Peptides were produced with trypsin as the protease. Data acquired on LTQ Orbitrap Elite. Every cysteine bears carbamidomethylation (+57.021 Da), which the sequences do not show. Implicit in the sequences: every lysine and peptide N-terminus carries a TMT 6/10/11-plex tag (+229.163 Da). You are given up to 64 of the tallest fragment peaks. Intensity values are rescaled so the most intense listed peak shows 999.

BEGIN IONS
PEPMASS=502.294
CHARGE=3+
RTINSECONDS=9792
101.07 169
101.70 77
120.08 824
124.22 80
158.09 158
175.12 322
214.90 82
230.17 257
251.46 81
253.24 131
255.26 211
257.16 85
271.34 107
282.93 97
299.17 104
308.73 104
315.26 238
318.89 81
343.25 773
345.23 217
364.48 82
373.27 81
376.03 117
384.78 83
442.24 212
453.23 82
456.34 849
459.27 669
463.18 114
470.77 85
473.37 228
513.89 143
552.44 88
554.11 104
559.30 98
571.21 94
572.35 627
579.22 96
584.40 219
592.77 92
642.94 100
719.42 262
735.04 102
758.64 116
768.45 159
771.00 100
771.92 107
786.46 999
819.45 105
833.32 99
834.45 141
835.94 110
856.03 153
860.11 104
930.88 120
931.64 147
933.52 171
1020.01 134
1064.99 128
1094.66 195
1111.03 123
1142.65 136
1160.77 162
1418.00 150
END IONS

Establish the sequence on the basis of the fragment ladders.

The precursor appears at m/z 502.294 with charge 3+; its neutral mass is 1503.860 Da.

Beginning at water plus a proton (19.018), read the y ions from the C-terminus:
y1 175.12: +156.10 = R
y3 345.23: +170.11 = possibly A + V, or G + L/I
y4 459.27: +114.04 = N
y5 572.35: +113.08 = L/I
y6 719.42: +147.07 = F
y7 834.45: +115.03 = D
From the last y ion to the intact peptide (MH+): 670.42 = an open gap

b series read N-terminus first; origin at a proton (1.007):
b1 343.25: +342.24 = L/I with the terminal +229.16
b2 456.34: +113.09 = L/I
b3 584.40: +128.06 = Q
b5 786.46: +202.06 = possibly A + M, or D + S
b6 933.52: +147.06 = F

Across the two ladders, b 584.40 to the complement of y 834.45: 87.02 = S

Partial sequence: LLQSDFLN{170.11}R. L = Leu or Ile.

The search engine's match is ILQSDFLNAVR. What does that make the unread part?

The gap of 170.11 is AV, calculated 170.106.
Its calculated mass is 1503.861 Da, and the precursor gives 1503.860.

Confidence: secure, 99%
Fragment assignments: 101.07 (immonium Q) | 120.08 (immonium F) | 158.09 (y1-NH3) | 175.12 (y1) | 230.17 (tag ion) | 257.16 (y2-NH3) | 299.17 (internal-LNA) | 315.26 (a1) | 343.25 (b1) | 345.23 (y3) | 442.24 (y4-NH3) | 456.34 (b2) | 459.27 (y4) | 572.35 (y5) | 584.40 (b3) | 719.42 (y6) | 768.45 (b5-H2O) | 786.46 (b5) | 834.45 (y7) | 933.52 (b6) | 1142.65 (b8-H2O)